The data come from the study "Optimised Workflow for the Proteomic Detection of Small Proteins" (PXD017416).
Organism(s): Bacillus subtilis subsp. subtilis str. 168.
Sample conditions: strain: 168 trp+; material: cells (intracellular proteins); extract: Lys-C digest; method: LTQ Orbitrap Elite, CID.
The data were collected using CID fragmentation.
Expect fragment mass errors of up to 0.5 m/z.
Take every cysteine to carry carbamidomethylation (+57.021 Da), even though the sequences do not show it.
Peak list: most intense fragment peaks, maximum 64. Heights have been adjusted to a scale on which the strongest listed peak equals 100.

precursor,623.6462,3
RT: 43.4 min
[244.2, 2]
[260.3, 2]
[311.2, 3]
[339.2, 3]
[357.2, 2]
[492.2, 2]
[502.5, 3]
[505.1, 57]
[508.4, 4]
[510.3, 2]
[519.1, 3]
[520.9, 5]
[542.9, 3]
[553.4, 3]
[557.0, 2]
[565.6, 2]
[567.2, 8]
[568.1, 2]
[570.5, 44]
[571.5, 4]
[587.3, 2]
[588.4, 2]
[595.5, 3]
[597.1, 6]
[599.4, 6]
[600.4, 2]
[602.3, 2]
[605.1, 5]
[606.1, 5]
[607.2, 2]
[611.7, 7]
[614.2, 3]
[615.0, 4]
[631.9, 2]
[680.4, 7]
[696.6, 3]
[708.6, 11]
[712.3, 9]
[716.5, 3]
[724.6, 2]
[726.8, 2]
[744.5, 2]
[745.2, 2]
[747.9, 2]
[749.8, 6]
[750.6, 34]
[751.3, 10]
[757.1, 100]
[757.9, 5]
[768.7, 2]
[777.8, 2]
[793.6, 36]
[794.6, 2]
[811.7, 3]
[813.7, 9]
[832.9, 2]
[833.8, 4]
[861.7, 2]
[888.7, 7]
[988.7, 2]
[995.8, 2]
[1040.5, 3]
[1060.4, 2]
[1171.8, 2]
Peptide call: ENLPYLGRDMIN[Deamidated]GTFK
Estimated probability: 95%
Modified residues: deamidation on N12 | Theoretical neutral mass: 1867.9138 Da | Intensity explained: 55% | Cleavages seen: 6 of 15 | Precursor neutral mass: 1867.917 Da
Peak annotations: b2 at 244.2; b3-H2O at 339.2; b3 at 357.2; y13^3 at 505.1; y5 at 567.2; y5 iso1 at 568.1; y10^2 at 570.5; b10^2 at 595.5; b5-H2O at 599.4; b5-H2O iso1 at 600.4; y6 at 680.4; y12^2 at 708.6; b6-H2O at 712.3; y13^2 at 757.1; y14^2 at 813.7; b9-H2O at 1040.5